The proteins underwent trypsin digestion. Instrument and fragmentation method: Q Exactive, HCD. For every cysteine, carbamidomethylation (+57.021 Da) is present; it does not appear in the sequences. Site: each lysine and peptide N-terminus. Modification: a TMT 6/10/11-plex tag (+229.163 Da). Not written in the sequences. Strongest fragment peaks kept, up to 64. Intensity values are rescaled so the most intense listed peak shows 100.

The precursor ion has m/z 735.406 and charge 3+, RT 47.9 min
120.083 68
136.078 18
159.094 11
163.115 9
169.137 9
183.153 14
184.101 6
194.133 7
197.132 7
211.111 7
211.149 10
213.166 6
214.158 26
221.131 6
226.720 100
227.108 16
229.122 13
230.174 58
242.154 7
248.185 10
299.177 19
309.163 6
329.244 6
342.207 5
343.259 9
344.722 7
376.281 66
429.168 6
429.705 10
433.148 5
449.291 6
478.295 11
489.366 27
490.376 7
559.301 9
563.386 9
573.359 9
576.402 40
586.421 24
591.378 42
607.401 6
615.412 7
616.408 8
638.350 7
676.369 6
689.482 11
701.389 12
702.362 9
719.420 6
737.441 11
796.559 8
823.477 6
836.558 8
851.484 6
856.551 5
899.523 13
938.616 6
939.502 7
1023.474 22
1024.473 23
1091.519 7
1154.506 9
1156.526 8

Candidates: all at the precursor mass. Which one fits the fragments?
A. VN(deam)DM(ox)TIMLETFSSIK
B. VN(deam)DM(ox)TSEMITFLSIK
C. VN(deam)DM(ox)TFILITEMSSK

(B)

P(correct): 95%
Fragment annotation: 120.083 Imm-F; 376.281 y1; 230.174 whole tag; 591.378 y8++; 576.402 y3; 489.366 y2; 1024.473 b7 isotope; 1023.474 b7; 689.482 y4; 1154.506 b8; 559.301 b3; 836.558 y5; 490.376 y2 isotope; 329.244 b1